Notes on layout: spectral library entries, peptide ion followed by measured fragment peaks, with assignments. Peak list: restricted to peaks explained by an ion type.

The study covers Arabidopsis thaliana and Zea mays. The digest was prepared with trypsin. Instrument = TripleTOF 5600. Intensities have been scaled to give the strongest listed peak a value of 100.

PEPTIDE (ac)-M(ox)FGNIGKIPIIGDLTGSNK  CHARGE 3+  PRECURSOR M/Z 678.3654
129.105 | 19 (y1-H2O)
190.054 | 55 (b1)
261.162 | 14 (y2)
319.142 | 52 (internal-FGN)
337.126 | 14 (b2)
348.194 | 16 (y3)
405.213 | 43 (y4)
489.243 | 14 (y5-NH3)
496.281 | 15 (internal-PIIGD)
506.258 | 46 (y5)
619.351 | 42 (y6)
621.277 | 47 (b5)
734.368 | 32 (y7)
791.398 | 89 (y8)
792.390 | 25 (y8 iso1)
806.375 | 22 (b7)
806.421 | 13 (b15-NH3++)
901.456 | 18 (b8-H2O)
904.485 | 100 (y9)
919.473 | 84 (b8)
922.496 | 15 (y18++)
1017.554 | 21 (y10)
1096.610 | 17 (y11-H2O)
1114.617 | 34 (y11)
1129.607 | 28 (b10)
1227.690 | 26 (y12)
Assignment confidence: 99%

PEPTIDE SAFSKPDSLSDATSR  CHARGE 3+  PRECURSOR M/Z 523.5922
120.082 | 36 (imm. F)
129.112 | 21 (imm. R)
131.084 | 78 (a2)
363.201 | 54 (y3)
434.245 | 100 (y4)
549.260 | 78 (y5)
636.270 | 36 (y6)
705.837 | 78 (y13++)
716.323 | 43 (b7-NH3)
820.389 | 86 (b8)
836.388 | 45 (y8)
933.460 | 23 (b9)
951.464 | 21 (y9)
1020.503 | 16 (b10)
1030.444 | 14 (y10-H2O)
1048.474 | 100 (y10)
1049.495 | 43 (y10 iso1)
1392.694 | 57 (y13-H2O)
Assignment confidence: 99%

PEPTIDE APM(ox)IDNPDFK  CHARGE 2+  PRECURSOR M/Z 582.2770
130.087 | 16 (y1-NH3)
141.107 | 26 (a2)
147.117 | 29 (y1)
245.095 | 39 (internal-PM(ox))
294.181 | 30 (y2)
409.208 | 18 (y3)
411.210 | 16 (b4-H2O)
498.244 | 36 (y8++)
506.260 | 38 (y4)
546.754 | 91 (y9++)
550.274 | 29 (prec-CH4SO++)
587.245 | 29 (internal-PM(ox)IDN)
620.307 | 49 (y5)
658.279 | 21 (b6)
735.334 | 100 (y6)
848.401 | 24 (y7)
870.359 | 28 (b8)
931.442 | 41 (y8-CH4SO)
995.464 | 100 (y8)
1092.542 | 74 (y9)
Assignment confidence: 99%

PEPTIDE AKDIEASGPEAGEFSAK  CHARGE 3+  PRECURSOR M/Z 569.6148
155.086 | 8 (internal-GP)
199.113 | 8 (internal-PE-CO)
200.142 | 8 (b2)
201.130 | 10 (y2-NH3)
218.154 | 8 (y2)
227.105 | 18 (internal-PE)
284.123 | 12 (internal-GPE)
298.142 | 14 (b3-NH3)
305.185 | 8 (y3)
315.166 | 10 (b3)
355.170 | 20 (y7++)
429.204 | 11 (internal-DIEA)
452.253 | 26 (y4)
540.263 | 8 (y11++)
557.289 | 24 (b5)
581.295 | 10 (y5)
620.300 | 10 (y6-H2O)
628.329 | 14 (b6)
638.308 | 82 (y6)
697.344 | 8 (b7-H2O)
698.340 | 10 (b7-NH3)
709.356 | 100 (y7)
715.367 | 16 (b7)
754.357 | 18 (y15++)
772.352 | 14 (b16-NH3++)
772.403 | 32 (b8)
820.393 | 31 (y8-H2O)
838.392 | 39 (y8)
917.430 | 6 (y9-H2O)
935.446 | 34 (y9)
992.462 | 21 (y10)
998.487 | 33 (b10)
1079.506 | 12 (y11)
Assignment confidence: 99%

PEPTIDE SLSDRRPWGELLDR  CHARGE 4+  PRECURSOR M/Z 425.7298
173.135 | 19 (a2)
175.125 | 26 (y1)
273.121 | 6 (y2-NH3)
290.142 | 26 (y2)
403.235 | 95 (y3)
500.591 | 23 (y12+++)
516.314 | 34 (y4)
528.280 | 16 (b9++)
538.294 | 9 (y13+++)
592.815 | 52 (b10++)
640.334 | 8 (b11-H2O++)
649.357 | 9 (b11++)
702.387 | 9 (y6)
715.390 | 3 (b6)
888.429 | 3 (y7)
967.462 | 15 (y8-H2O)
985.508 | 3 (y8)
1184.580 | 100 (b10)
1269.691 | 19 (a11)
1297.667 | 34 (b11)
Assignment confidence: 99%